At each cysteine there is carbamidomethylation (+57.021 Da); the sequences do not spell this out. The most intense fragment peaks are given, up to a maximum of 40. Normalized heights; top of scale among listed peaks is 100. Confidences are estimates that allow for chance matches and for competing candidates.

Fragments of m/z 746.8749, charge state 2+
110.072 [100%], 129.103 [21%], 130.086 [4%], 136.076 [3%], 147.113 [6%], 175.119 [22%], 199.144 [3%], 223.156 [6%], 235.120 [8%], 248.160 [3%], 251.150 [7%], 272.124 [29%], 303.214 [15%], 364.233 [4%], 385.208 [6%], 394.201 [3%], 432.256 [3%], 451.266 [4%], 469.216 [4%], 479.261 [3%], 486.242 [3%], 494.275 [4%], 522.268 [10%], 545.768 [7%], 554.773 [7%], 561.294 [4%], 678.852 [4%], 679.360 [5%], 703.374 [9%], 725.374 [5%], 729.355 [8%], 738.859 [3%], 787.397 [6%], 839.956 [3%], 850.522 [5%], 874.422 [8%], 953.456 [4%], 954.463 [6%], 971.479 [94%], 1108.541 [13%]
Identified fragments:
110.072  imm(H)
971.479  y8
272.124  b2
175.119  y1
303.214  y2
1108.541  y9
522.268  b4
235.120  int. HP
874.422  y7
545.768  y9-H2O^2
554.773  y9^2
251.150  int. LH
385.208  b3
223.156  int. LH-CO
787.397  y6
561.294  y4
494.275  a4
364.233  int. LLH
486.242  y8^2
432.256  y3
394.201  y6^2
Sequence: (carb)-DLLHPSPEEEKR (99%)
Elemental formula: C63H101N19O23; Share of listed intensity explained: 78%; Bond coverage: 9 of 11; Protein: Small ribosomal subunit protein eS27 (RPS27, P42677); Protein positions: 6-17; Measured neutral mass: 1491.735 Da

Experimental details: The specimen is from Homo sapiens. Experimental condition: material: lung tissue; clinical group: lung squamous cell carcinoma tumor; method: label-free LC-MS/MS, Q Exactive, basic reversed-phase fractionation; fraction: bRPLC fraction 08. Digestion of the proteins employed trypsin. Tandem mass spectra were obtained by HCD.